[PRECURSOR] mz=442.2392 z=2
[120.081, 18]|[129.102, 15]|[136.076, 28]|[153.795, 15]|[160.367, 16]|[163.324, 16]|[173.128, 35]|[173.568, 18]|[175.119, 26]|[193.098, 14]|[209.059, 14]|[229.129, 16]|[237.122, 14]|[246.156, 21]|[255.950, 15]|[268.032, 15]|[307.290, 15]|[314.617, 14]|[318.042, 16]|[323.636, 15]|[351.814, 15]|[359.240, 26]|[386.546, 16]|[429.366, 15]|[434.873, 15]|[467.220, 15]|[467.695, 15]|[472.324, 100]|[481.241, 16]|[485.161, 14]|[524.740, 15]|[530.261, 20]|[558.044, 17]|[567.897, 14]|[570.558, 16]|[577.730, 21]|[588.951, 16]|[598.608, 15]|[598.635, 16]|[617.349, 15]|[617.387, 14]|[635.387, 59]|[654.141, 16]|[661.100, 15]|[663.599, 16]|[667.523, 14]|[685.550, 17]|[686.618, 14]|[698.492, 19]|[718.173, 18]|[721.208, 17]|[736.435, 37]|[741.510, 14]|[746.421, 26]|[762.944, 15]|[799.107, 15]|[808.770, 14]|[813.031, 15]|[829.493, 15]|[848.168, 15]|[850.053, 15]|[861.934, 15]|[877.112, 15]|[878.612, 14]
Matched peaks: Imm-Y 136.08, y1 175.12, y2-NH3 229.13, y2 246.16, y3 359.24, y4 472.32, y5 635.39, y6 736.44
Likeliest peptide: M(ox)TYLLAR
Assignment confidence: confident, 99%
Elemental formula: C39H66N10O11S | Explained intensity: 26% | Bonds covered: 6 of 6 | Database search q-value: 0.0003 | Observed mass: 882.464 Da | Order not fixed by the main ion series: none

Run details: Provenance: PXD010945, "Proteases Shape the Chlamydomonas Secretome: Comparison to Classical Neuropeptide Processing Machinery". The biological source of the sample is Chlamydomonas reinhardtii. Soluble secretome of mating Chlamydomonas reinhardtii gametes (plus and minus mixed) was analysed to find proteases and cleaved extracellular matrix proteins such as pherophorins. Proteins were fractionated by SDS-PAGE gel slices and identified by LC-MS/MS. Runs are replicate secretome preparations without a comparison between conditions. Sample details: material: soluble secretome of mating gametes; extract: SDS-PAGE gel slice, tryptic digest. Peptides were produced with trypsin as the protease. Mass spectrometer used: Orbitrap Fusion.